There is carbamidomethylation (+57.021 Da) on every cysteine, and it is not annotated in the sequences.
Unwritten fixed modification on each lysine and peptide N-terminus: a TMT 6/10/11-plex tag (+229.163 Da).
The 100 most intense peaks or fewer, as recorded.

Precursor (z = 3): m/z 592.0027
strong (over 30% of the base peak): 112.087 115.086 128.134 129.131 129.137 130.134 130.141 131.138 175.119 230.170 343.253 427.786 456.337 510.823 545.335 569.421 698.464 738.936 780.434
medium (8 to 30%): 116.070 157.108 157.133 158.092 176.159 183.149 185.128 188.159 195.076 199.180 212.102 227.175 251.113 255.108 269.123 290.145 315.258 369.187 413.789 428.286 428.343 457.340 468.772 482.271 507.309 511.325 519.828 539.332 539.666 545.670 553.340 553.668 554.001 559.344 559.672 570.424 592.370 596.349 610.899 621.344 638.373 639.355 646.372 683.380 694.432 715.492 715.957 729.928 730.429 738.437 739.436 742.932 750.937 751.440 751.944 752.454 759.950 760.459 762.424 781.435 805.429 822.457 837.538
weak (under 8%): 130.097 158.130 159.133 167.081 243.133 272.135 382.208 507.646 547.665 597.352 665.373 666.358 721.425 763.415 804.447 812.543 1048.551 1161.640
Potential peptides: {"LLLERPS[+79.9663]PIRDR": "almost certain"}
Modifications: phosphorylation on S7 | Calculated mass: 1772.9865 Da | Mass error: -0.1 ppm | Matched intensity: 57% | Bond coverage: 7 of 11 | Source protein: RNA-binding protein 15 (RBM15, Q96T37) | Organism: Homo sapiens | Neutral mass: 1772.986 Da | Residues whose order the peaks leave open: P6-R10
Marked peaks: 175.119 y1; 290.145 y2; 343.253 b1; 456.337 b2; 569.421 b3; 698.464 b4; 427.786 b5^2; 742.932 b10^2; 157.108 y1-18; 158.092 y1-17; 272.135 y2-18; 638.373 y5-18; 639.355 y5-17; 822.457 y7-98; 837.538 b5-17; 510.823 b7-98^2; 315.258 a1; 428.343 a2; 559.344 precursor-98^3; 482.271 PIRD internal; 112.087 R-17 immonium; 230.170 cleaved tag; 128.134 reporter; 129.131 reporter; 129.137 reporter; 130.134 reporter; 130.141 reporter; 131.138 reporter; 428.286 b5^2+i; 457.340 b2+i; 511.325 b7-98^2+i; 570.424 b3+i

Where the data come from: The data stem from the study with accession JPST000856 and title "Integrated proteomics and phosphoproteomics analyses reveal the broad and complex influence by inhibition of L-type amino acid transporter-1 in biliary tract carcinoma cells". Sample organism: Homo sapiens. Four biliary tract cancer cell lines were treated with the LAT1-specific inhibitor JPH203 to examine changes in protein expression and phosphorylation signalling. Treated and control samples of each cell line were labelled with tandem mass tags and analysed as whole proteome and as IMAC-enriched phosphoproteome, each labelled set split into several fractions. The sample: strain: KKU-213; material: biliary tract cancer cells; extract: IMAC phosphopeptide enrichment. Digested with trypsin. Mass spectrometer used: Q Exactive.